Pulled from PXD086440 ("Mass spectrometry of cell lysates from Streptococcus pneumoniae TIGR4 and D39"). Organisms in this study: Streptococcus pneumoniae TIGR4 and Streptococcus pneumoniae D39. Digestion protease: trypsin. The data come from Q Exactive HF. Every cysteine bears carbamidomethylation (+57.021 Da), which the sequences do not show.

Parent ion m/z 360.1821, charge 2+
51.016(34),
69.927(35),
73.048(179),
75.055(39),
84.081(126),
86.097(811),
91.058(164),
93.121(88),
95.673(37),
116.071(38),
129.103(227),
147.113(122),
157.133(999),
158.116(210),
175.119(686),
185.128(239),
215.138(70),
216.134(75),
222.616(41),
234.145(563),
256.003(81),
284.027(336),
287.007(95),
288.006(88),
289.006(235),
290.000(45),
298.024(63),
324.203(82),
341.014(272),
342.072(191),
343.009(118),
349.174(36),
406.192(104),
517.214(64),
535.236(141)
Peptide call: ALEGDSK - possible; alternatively AIEGDSK - possible
These differ only by I and L, which have the same mass.
Assigned peaks (top candidate): 84.081 -> imm K-NH3, 86.097 -> imm L/I, 129.103 -> y1-H2O, 147.113 -> y1, 157.133 -> a2, 185.128 -> b2, 216.134 -> y2-H2O, 234.145 -> y2, 349.174 -> y3, 406.192 -> y4, 535.236 -> y5